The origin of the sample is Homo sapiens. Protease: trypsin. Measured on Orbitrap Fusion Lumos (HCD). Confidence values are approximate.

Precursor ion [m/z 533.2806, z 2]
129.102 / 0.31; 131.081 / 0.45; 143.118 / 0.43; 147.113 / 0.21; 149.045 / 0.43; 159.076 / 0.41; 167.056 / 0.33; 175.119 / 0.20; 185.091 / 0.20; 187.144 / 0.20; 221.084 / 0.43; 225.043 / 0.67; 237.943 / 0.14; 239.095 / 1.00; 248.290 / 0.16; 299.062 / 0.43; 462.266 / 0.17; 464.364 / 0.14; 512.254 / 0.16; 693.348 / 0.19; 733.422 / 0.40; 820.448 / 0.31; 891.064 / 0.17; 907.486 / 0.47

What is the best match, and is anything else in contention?
SASSSLASLSR
Estimated probability: 99%

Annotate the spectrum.
| m/z | ion |
|---|---|
| 131.08 | a2 |
| 159.08 | b2 |
| 175.12 | y1 |
| 462.27 | y4 |
| 733.42 | y7 |
| 820.45 | y8 |
| 907.49 | y9 |

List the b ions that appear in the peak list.
b2.

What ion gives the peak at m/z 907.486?
For m/z 907.486, the assignment is y9: the last 9 residues (SSSLASLSR), charge 1+.